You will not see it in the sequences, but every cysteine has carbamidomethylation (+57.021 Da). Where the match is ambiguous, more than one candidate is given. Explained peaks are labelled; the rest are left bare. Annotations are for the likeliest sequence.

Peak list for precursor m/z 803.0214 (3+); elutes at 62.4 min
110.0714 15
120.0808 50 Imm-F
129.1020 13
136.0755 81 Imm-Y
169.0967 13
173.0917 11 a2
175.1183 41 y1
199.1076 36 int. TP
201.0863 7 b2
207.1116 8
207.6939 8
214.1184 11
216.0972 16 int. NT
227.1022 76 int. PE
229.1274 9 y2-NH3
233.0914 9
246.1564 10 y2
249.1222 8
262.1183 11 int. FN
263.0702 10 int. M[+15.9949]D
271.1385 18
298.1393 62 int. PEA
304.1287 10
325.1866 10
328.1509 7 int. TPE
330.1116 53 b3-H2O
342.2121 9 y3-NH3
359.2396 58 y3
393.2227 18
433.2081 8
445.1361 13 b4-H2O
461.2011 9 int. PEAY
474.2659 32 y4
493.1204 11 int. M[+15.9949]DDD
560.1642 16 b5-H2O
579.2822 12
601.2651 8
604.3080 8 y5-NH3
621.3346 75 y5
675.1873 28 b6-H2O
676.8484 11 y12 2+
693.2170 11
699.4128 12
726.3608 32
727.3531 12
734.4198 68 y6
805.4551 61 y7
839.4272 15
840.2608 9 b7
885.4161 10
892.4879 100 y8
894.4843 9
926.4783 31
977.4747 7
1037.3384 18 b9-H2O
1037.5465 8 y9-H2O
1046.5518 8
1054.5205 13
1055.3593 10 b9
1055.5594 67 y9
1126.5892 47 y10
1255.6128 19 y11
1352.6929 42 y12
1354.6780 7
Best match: EAM[+15.9949]DDDFNTPEAYSALFDLAR, probability 0.99
Formula: C104H151N25O39S
Calculated monoisotopic mass: 2406.0322 Da
Share of listed intensity explained: 78%

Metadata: Digestion protease: trypsin. MS/MS on Q Exactive, fragmentation by HCD.